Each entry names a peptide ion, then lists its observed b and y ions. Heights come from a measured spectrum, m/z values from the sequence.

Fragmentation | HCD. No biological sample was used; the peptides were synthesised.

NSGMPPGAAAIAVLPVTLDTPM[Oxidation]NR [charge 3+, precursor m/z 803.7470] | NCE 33
ion 175.119: 194 y1
ion 202.082: 695 b2
ion 259.104: 884 b3
ion 289.162: 31 y2
ion 390.144: 277 b4
ion 487.197: 34 b5
ion 533.250: 215 y4
ion 580.292: 133 y10^2
ion 634.298: 394 y5
ion 636.834: 38 y11^2
ion 712.308: 64 b8
ion 749.325: 336 y6
ion 783.345: 85 b9
ion 849.466: 254 y16^2
ion 854.383: 258 b10
ion 862.409: 176 y7
ion 963.456: 416 y8
ion 967.467: 110 b11
ion 1010.548: 223 y20^2
ion 1038.504: 243 b12
ion 1062.525: 108 y9
ion 1137.572: 172 b13
ion 1159.578: 999 y10
ion 1250.656: 101 b14
ion 1272.662: 113 y11
ion 1371.730: 45 y12
ion 1442.767: 41 y13

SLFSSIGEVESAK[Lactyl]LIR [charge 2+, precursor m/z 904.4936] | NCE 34
ion 175.119: 211 y1
ion 201.123: 199 b2
ion 288.203: 51 y2
ion 348.192: 111 b3
ion 401.287: 56 y3
ion 435.224: 47 b4
ion 522.256: 23 b5
ion 601.403: 31 y4
ion 672.440: 57 y5
ion 759.472: 158 y6
ion 817.438: 22 b15^2
ion 888.515: 266 y7
ion 987.583: 223 y8
ion 1116.626: 146 y9
ion 1173.647: 999 y10
ion 1286.731: 212 y11
ion 1373.763: 167 y12
ion 1460.796: 189 y13
ion 1607.864: 49 y14

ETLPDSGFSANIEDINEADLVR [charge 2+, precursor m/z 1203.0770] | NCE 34
ion 175.119: 612 y1
ion 231.098: 187 b2
ion 274.187: 199 y2
ion 387.271: 521 y3
ion 502.298: 179 y4
ion 573.336: 369 y5
ion 702.378: 106 y6
ion 816.421: 606 y7
ion 929.505: 506 y8
ion 1044.532: 609 y9
ion 1173.575: 999 y10
ion 1286.659: 536 y11
ion 1400.702: 617 y12
ion 1471.739: 516 y13
ion 1558.771: 520 y14
ion 1705.839: 149 y15
ion 1762.861: 227 y16

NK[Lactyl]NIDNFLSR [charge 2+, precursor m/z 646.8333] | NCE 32
ion 175.119: 923 y1
ion 262.151: 230 y2
ion 315.166: 999 b2
ion 375.235: 45 y3
ion 429.209: 265 b3
ion 432.732: 64 y7^2
ion 489.754: 24 y8^2
ion 516.261: 19 b8^2
ion 522.303: 121 y4
ion 542.293: 14 b4
ion 636.346: 178 y5
ion 751.373: 339 y6
ion 864.457: 400 y7
ion 918.432: 16 b7
ion 978.500: 834 y8

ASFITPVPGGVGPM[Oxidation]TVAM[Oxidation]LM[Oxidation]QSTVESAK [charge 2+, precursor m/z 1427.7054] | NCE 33
ion 305.182: 870 y3
ion 306.145: 999 b3
ion 434.225: 782 y4
ion 520.277: 635 b5
ion 533.293: 758 y5
ion 617.329: 921 b6
ion 721.373: 752 y7

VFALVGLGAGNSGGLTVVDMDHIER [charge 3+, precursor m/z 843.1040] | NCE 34
ion 175.119: 370 y1
ion 247.144: 679 b2
ion 304.162: 116 y2
ion 318.181: 999 b3
ion 417.246: 169 y3
ion 431.265: 293 b4
ion 507.737: 26 y8^2
ion 530.334: 43 b5
ion 554.305: 584 y4
ion 557.271: 90 y9^2
ion 587.355: 55 b6
ion 607.795: 39 y10^2
ion 669.331: 142 y5
ion 800.372: 411 y6
ion 850.407: 114 y16^2
ion 885.926: 45 y17^2
ion 914.436: 115 y18^2
ion 915.399: 450 y7
ion 999.489: 102 y20^2
ion 1014.467: 627 y8
ion 1049.023: 76 y21^2
ion 1113.536: 372 y9
ion 1214.583: 654 y10
ion 1327.667: 112 y11
ion 1384.689: 188 y12
ion 1441.710: 263 y13
ion 1528.742: 232 y14
ion 1699.807: 63 y16
ion 1827.865: 32 y18

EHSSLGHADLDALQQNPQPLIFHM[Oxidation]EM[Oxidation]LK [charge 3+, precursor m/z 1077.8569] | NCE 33
ion 147.113: 321 y1
ion 260.197: 181 y2
ion 267.109: 812 b2
ion 354.141: 391 b3
ion 554.257: 207 b5
ion 581.760: 487 b11^2
ion 617.278: 999 b12^2
ion 673.820: 275 b13^2
ion 737.850: 481 b14^2
ion 748.337: 378 b7
ion 801.879: 321 b15^2
ion 819.374: 459 b8
ion 820.369: 253 y6
ion 858.900: 271 b16^2
ion 879.439: 696 y14^2
ion 934.401: 298 b9
ion 967.438: 576 y7
ion 1047.485: 266 b10
ion 1162.512: 396 b11
ion 1233.549: 716 b12
ion 1290.658: 673 y10
ion 1346.634: 658 b13
ion 1439.715: 234 y25^2
ion 1515.770: 276 y12

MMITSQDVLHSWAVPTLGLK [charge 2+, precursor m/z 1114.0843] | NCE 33
ion 147.113: 128 y1
ion 260.197: 74 y2
ion 263.088: 362 b2
ion 317.218: 235 y3
ion 376.172: 86 b3
ion 430.302: 165 y4
ion 477.220: 72 b4
ion 531.350: 39 y5
ion 604.843: 20 y11^2
ion 628.403: 999 y6
ion 692.311: 13 b6
ion 727.471: 105 y7
ion 750.852: 12 b13^2
ion 798.508: 93 y8
ion 807.338: 71 b7
ion 875.978: 19 y16^2
ion 906.406: 52 b8
ion 926.502: 21 y17^2
ion 984.588: 81 y9
ion 1019.490: 55 b9
ion 1071.620: 162 y10
ion 1156.549: 102 b10
ion 1208.679: 197 y11
ion 1243.581: 83 b11
ion 1321.763: 78 y12
ion 1420.831: 30 y13
ion 1429.660: 51 b12
ion 1500.697: 130 b13
ion 1535.858: 38 y14
ion 1599.766: 185 b14
ion 1663.917: 15 y15
ion 1750.949: 28 y16
ion 1851.996: 25 y17